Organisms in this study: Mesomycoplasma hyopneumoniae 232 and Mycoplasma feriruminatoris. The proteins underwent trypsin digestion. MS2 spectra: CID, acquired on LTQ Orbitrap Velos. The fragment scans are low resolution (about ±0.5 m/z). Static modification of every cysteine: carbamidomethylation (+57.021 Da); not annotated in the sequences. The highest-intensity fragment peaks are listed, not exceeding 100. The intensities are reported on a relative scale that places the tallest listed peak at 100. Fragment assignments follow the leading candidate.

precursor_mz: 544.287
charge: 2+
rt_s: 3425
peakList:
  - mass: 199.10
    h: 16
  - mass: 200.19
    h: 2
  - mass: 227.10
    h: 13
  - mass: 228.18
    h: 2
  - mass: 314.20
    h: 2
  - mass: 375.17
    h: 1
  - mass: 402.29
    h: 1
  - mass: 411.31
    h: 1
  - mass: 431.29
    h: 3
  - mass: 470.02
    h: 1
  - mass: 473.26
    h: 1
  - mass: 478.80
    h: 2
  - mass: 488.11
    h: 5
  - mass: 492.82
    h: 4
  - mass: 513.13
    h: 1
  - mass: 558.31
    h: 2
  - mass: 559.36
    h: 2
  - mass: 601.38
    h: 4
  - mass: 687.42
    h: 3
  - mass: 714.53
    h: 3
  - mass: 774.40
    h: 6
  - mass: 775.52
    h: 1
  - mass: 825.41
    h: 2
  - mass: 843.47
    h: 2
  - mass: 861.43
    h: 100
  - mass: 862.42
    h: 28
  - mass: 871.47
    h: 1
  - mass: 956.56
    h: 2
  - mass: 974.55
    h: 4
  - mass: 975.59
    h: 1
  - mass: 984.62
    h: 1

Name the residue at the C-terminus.
Lysine, i.e. K.

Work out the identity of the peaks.
687.42 y5 | 774.40 y6 | 861.43 y7 | 431.29 y7^2 | 974.55 y8 | 488.11 y8^2 | 227.10 b2 | 843.47 y7-18 | 199.10 a2 | 775.52 y6 isotope | 862.42 y7 isotope | 975.59 y8 isotope

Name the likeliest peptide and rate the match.
1) IISSEFTYK (prob. 99%)